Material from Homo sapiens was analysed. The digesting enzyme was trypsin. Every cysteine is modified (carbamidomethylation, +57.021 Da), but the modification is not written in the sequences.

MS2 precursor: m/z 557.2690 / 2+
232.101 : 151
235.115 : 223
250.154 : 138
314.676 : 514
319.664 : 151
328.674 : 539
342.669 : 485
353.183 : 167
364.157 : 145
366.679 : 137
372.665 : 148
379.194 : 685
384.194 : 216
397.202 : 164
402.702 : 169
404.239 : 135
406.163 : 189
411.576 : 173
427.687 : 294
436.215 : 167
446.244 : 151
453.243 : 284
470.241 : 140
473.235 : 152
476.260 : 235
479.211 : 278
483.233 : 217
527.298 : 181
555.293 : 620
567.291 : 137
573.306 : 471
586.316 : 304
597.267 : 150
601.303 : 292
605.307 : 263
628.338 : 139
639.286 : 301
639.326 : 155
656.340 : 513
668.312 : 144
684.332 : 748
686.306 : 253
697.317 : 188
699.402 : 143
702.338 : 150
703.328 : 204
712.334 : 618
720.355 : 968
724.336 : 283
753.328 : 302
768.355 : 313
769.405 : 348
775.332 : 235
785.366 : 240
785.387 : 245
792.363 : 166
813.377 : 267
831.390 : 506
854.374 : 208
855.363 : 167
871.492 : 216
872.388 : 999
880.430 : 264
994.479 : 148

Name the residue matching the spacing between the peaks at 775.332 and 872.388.
Observed difference: 97.056. Matching residue: proline (P). Residue mass: 97.053.

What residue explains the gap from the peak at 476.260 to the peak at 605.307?
Delta = 129.047; match: glutamate (E) (residue mass 129.043).

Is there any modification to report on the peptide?
No.

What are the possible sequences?
LQPHEFQGGT (near certain)

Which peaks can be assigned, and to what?
775.332  y7
872.388  y8
476.260  b4
605.307  b5
880.430  b7
994.479  b9
854.374  y8-H2O
855.363  y8-NH3
427.687  y8-H2O²⁺

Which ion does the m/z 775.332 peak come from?
m/z 775.332: y7, the last 7 residues (HEFQGGT), charge 1+.

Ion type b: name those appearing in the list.
b4, b5, b7 and b9.

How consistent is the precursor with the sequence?
From the calculated m/z, 557.2698, an error of -1.5 ppm follows.